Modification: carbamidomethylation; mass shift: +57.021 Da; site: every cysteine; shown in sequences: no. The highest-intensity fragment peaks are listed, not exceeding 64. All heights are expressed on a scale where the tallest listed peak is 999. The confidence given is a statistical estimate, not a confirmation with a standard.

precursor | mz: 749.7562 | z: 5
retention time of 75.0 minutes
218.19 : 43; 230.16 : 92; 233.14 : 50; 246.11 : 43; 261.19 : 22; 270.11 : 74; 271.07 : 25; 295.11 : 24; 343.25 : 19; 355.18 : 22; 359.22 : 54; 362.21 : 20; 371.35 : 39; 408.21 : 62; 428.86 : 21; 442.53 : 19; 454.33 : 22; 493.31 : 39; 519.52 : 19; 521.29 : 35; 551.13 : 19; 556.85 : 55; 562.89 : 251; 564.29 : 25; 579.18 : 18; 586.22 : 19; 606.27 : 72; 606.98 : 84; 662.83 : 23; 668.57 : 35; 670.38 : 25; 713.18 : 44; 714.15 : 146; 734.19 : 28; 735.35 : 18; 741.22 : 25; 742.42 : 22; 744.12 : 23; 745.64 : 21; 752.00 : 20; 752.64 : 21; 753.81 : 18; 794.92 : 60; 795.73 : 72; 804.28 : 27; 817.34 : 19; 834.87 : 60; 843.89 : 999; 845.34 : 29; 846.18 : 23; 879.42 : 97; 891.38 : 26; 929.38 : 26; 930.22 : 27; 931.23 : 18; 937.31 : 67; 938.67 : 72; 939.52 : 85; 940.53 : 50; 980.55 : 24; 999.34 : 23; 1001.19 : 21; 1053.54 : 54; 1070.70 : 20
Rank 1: NMITQYWPDREATPGDIAPYTIPEEDRHCIR, probability 0.99
Modified residues: only the fixed ones; Formula: C163H246N46O52S2; Calculated mass: 3743.7461 Da; Precursor mass error: -0.4 ppm; Cleavages seen: 6 of 30; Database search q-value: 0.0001; Protein's organism: Mus musculus; Observed mass: 3743.745 Da; Order not shown by the fragments: N1-M2, T4-W7, P8-D16, P19-R31
Peak assignments:
218.19 : 43 "a2"; 230.16 : 92 "?"; 233.14 : 50 "?"; 246.11 : 43 "b2"; 261.19 : 22 "?"; 270.11 : 74 "?"; 271.07 : 25 "?"; 295.11 : 24 "?"; 343.25 : 19 "?"; 355.18 : 22 "?"; 359.22 : 54 "b3"; 362.21 : 20 "?"; 371.35 : 39 "?"; 408.21 : 62 "?"; 428.86 : 21 "?"; 442.53 : 19 "?"; 454.33 : 22 "?"; 493.31 : 39 "?"; 519.52 : 19 "?"; 521.29 : 35 "?"; 551.13 : 19 "?"; 556.85 : 55 "?"; 562.89 : 251 "?"; 564.29 : 25 "?"; 579.18 : 18 "?"; 586.22 : 19 "?"; 606.27 : 72 "?"; 606.98 : 84 "?"; 662.83 : 23 "?"; 668.57 : 35 "?"; 670.38 : 25 "?"; 713.18 : 44 "?"; 714.15 : 146 "?"; 734.19 : 28 "?"; 735.35 : 18 "?"; 741.22 : 25 "?"; 742.42 : 22 "?"; 744.12 : 23 "?"; 745.64 : 21 "?"; 752.00 : 20 "?"; 752.64 : 21 "?"; 753.81 : 18 "?"; 794.92 : 60 "?"; 795.73 : 72 "?"; 804.28 : 27 "?"; 817.34 : 19 "?"; 834.87 : 60 "?"; 843.89 : 999 "y13²⁺"; 845.34 : 29 "?"; 846.18 : 23 "?"; 879.42 : 97 "y14²⁺"; 891.38 : 26 "?"; 929.38 : 26 "?"; 930.22 : 27 "?"; 931.23 : 18 "?"; 937.31 : 67 "b7"; 938.67 : 72 "b16²⁺"; 939.52 : 85 "?"; 940.53 : 50 "?"; 980.55 : 24 "?"; 999.34 : 23 "?"; 1001.19 : 21 "?"; 1053.54 : 54 "?"; 1070.70 : 20 "?"

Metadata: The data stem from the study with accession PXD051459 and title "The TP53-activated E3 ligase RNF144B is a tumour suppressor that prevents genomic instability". The sample was sourced from Mus musculus. Sample conditions: material: oncogene-expressing (E1A, HRas G12V) mouse embryonic fibroblasts; genotype: Rnf144b knockdown (shRNA); medium: DMEM with 10% FBS. Cleavage enzyme: trypsin. MS2 spectra: HCD, acquired on Orbitrap Eclipse. MS2 resolution: low (0.5 m/z tolerance).